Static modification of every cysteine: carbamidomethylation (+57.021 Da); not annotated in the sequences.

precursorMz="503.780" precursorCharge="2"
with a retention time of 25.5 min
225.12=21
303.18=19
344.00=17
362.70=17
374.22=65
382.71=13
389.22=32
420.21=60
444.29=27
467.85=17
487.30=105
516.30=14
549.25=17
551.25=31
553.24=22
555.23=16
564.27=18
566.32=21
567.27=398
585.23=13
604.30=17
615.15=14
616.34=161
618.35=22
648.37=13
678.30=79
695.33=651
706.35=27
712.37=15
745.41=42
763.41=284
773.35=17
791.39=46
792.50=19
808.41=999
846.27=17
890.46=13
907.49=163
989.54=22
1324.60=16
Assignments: y3 +MNR at 420.21, y4 +F at 567.27, y5 +Q at 695.33, y6 +I at 808.41, y7 +V at 907.49, y5-NH3 at 678.30, y6-NH3 at 791.39, y7-NH3 at 890.46, int IQF at 389.22
Top hit: VVIQFMNR
Posterior probability: 0.99
Modified residues: none | Matched intensity: 68% | Backbone bonds with an ion: 5 of 7 | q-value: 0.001

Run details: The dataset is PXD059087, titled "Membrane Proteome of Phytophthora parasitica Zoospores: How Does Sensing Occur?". The specimen is from Phytophthora nicotianae. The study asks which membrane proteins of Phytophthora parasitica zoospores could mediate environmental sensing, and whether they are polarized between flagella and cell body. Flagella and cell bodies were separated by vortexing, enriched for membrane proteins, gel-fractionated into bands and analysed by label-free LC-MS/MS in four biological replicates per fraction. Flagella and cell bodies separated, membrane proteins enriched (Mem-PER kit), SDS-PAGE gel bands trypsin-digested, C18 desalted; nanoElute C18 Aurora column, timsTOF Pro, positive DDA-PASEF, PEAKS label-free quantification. Proteins were cut into peptides with trypsin. Run on timsTOF Pro.